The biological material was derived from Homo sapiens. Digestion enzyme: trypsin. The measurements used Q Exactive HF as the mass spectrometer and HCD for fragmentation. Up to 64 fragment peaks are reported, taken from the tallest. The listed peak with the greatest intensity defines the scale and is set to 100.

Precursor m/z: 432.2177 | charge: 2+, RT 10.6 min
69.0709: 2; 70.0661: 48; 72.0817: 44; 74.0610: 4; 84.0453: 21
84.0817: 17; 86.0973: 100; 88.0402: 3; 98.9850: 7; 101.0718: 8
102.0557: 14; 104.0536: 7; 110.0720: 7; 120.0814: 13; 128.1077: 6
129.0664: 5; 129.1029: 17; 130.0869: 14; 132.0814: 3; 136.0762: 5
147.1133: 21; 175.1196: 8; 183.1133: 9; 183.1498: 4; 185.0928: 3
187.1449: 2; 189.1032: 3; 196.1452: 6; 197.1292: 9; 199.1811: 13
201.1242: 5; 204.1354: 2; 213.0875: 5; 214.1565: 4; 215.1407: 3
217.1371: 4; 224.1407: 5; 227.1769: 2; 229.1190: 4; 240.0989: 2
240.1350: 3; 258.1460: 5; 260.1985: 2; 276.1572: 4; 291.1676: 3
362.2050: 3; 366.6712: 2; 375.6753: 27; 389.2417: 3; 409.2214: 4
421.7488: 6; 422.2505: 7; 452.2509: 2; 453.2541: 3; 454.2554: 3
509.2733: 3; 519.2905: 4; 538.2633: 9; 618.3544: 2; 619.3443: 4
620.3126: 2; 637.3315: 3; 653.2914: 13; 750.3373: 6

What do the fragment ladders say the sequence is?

Precursor at m/z 432.2177 and 2+, hence neutral mass 862.421 Da.

y ions read from the C-terminal end; the starting point is water plus a proton (19.018):
y1 175.1196: +156.1018 = R
y3 409.2214: +234.1018 = possibly A + Y, or F + S, or H + P
y4 538.2633: +129.0419 = E
y5 653.2914: +115.0281 = D
y6 750.3373: +97.0459 = P
Subtracting the last y ion from MH+: 113.09 = L/I

These singly charged ions give only part of the sequence: LPDE<234.1018>R. Any L could be I.

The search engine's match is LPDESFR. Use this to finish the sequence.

Gap 234.1018 -> SF (234.100)
Total: 862.418 Da calculated, 862.421 Da from the precursor.

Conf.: high
Alternative assignments: LPDAYER, very low
Fragment annotation (first sequence):
175.1196 y1
409.2214 y3
538.2633 y4
653.2914 y5
750.3373 y6
375.6753 y6²⁺
366.6712 y6-H2O²⁺
183.1498 a2
70.0661 P immonium
84.0453 E-H2O immonium
86.0973 L/I immonium
88.0402 D immonium
102.0557 E immonium
120.0814 F immonium